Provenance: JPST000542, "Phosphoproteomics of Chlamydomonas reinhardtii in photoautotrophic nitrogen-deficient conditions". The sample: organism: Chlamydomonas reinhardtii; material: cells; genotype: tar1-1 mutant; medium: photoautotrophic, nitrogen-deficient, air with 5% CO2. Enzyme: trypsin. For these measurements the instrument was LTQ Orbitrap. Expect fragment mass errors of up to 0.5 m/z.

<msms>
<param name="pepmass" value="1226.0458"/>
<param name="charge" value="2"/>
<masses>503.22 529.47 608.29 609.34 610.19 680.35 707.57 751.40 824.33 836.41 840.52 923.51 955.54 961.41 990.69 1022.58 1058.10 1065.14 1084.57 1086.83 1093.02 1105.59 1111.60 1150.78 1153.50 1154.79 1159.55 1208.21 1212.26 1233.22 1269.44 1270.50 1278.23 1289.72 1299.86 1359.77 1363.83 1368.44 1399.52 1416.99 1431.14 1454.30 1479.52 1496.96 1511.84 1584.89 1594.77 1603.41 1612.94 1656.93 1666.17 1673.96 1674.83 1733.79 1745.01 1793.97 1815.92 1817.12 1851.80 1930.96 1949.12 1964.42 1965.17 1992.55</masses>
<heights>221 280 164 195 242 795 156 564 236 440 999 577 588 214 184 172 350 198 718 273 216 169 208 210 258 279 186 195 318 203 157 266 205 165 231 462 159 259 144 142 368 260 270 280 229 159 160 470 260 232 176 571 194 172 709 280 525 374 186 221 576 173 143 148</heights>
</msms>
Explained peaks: 836.41 -> y8 | 1086.83 -> y10 | 1359.77 -> y13 | 1431.14 -> y14 | 1673.96 -> y17 | 1745.01 -> y18 | 1815.92 -> y19 | 707.57 -> b7 | 1949.12 -> b20 | 1584.89 -> y16-H2O | 1656.93 -> y17-NH3 | 609.34 -> b7-H3PO4 | 751.40 -> b9-H3PO4 | 1511.84 -> b16-NH3 | 1930.96 -> b20-H2O | 680.35 -> y13++ or b8-H3PO4 | 923.51 -> y9 or b11-H3PO4 | 1674.83 -> y17 isotope | 1817.12 -> y19 isotope
Best candidate: AVS(ph)GQLAAAGDAADSYSFADLGSAR 98%
Chemical formula: C100H156N29O41P; Intensity explained: 40%; Bonds covered: 8 of 24; Measured neutral mass: 2450.077 Da